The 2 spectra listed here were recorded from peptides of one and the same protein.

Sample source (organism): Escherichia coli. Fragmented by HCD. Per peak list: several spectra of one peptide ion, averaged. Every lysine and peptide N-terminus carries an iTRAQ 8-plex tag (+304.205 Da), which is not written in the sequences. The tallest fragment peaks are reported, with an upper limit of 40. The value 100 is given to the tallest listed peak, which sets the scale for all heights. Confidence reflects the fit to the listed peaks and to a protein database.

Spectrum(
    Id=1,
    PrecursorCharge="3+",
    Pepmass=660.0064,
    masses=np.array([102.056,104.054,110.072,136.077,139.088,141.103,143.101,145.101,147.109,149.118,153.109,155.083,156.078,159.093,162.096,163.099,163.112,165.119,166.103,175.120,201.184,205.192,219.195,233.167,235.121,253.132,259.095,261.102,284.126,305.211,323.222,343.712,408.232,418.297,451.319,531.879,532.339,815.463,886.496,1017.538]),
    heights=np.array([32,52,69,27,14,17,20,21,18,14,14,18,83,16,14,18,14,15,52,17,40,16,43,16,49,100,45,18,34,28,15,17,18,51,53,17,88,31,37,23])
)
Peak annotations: E immonium at 102.056 | M immonium at 104.054 | H immonium at 110.072 | PG internal at 155.083 | y1 at 156.078 | y2-H2O at 235.121 | y2 at 253.132 | PGE internal at 284.126 | whole tag at 305.211 | FLF internal at 408.232 | b1 at 418.297 | b2 at 532.339 | b5 at 815.463 | b6 at 886.496 | b7 at 1017.538
Peptide candidates:
  LNPGEAMFLFAETPH (prob. 99%)

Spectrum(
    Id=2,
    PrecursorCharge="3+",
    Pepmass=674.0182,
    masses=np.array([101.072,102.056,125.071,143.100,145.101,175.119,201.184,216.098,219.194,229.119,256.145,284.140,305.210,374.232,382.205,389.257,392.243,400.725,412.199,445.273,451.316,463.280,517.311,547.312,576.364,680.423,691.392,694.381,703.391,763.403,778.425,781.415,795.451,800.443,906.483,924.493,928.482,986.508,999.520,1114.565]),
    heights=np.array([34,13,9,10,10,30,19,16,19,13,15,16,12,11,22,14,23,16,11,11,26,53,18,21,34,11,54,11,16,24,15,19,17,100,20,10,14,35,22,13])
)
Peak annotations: Q immonium at 101.072 | E immonium at 102.056 | y1 at 175.119 | SQ internal at 216.098 | LD internal at 229.119 | PW-CO internal at 256.145 | PW internal at 284.140 | whole tag at 305.210 | b1 at 392.243 | y6²⁺ at 400.725 | PWQ internal at 412.199 | b2-H2O at 445.273 | b2 at 463.280 | y4 at 517.311 | b3 at 576.364 | b4 at 691.392 | y5 at 703.391 | b5 at 778.425 | y6 at 800.443 | b6 at 906.483 | y8 at 986.508 | y9 at 1114.565
Peptide candidates:
  SALDSQQGEPWQTIR (prob. 99%)

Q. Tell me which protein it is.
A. Mannose-6-phosphate isomerase (manA, P00946).

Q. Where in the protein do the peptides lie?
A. SALDSQQGEPWQTIR (204-218), LNPGEAMFLFAETPH (241-255).

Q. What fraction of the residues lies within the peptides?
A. 30 of the 391 residues, or 8%.